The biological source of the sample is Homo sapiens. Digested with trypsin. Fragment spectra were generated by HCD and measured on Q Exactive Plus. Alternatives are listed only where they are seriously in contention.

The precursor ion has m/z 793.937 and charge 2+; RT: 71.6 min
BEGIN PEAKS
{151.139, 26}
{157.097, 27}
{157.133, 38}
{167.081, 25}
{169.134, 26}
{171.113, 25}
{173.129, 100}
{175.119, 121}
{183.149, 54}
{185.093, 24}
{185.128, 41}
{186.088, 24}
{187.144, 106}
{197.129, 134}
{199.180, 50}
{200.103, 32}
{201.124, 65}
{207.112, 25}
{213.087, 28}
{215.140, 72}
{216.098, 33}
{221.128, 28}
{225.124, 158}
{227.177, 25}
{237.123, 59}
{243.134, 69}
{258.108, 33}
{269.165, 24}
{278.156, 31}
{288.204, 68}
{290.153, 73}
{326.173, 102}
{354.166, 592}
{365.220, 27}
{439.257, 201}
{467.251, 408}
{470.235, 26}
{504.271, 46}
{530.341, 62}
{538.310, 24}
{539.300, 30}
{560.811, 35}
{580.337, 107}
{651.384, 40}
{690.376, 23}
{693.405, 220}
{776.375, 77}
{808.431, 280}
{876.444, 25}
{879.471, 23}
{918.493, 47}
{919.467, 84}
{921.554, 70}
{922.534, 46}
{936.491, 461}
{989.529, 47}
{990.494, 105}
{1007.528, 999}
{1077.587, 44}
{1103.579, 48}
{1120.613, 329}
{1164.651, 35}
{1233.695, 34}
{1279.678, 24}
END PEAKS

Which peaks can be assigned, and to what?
[(1007.528, "y7"), (354.166, "b3"), (936.491, "y6"), (467.251, "b4"), (1120.613, "y8"), (808.431, "y5"), (693.405, "y4"), (439.257, "a4"), (225.124, "b2"), (197.129, "a2"), (175.119, "y1"), (580.337, "b5"), (990.494, "y7-NH3"), (326.173, "a3"), (919.467, "y6-NH3"), (215.140, "int LE-CO"), (243.134, "int LE"), (288.204, "y2"), (530.341, "y3"), (199.180, "int LL-CO"), (1103.579, "y8-NH3"), (504.271, "y7++"), (185.128, "int LA"), (157.133, "int LA-CO"), (560.811, "y8++"), (1233.695, "y9"), (200.103, "int AQ"), (207.112, "b2-H2O"), (876.444, "b8-H2O"), (227.177, "int LL")]

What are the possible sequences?
(-17.03)-QLELLAQDYK(+114.04)LR (confidence 0.90)

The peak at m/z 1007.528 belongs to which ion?
The ion at m/z 1007.528 is y7, corresponding to the last 7 residues (AQDYKLR), charge 1+.